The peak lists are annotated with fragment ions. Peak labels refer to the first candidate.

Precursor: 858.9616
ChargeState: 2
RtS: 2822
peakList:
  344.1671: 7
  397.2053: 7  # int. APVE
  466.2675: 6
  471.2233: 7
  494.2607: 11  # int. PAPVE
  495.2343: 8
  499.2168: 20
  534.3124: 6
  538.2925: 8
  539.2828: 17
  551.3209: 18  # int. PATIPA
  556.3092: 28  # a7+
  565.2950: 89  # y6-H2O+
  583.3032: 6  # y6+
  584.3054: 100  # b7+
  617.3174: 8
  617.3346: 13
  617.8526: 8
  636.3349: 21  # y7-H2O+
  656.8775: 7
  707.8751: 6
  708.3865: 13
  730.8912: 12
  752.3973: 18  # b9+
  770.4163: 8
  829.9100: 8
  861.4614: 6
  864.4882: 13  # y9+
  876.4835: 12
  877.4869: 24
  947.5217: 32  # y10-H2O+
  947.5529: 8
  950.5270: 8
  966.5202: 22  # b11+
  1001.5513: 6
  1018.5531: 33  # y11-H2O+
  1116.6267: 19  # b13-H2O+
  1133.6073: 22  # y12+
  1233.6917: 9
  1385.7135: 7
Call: GLGDAAVPATIPAPVEAAP (0.85)
PTMs: none
Elemental formula: C77H125N19O25
Theoretical neutral mass: 1715.9094 Da
Cleavages seen: 5 of 18
Protein: Large ribosomal subunit protein bL21 (rplU, Q9ABB2)
Location: 128-146
Protein's organism: Caulobacter vibrioides
Observed mass: 1715.909 Da
Peptide ends: one end was not made by the enzyme

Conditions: The sample material stems from Caulobacter vibrioides NA1000. Experimental condition: strain: NA1000; medium: PYE. Proteolysis was carried out with trypsin. Data acquired on timsTOF Pro.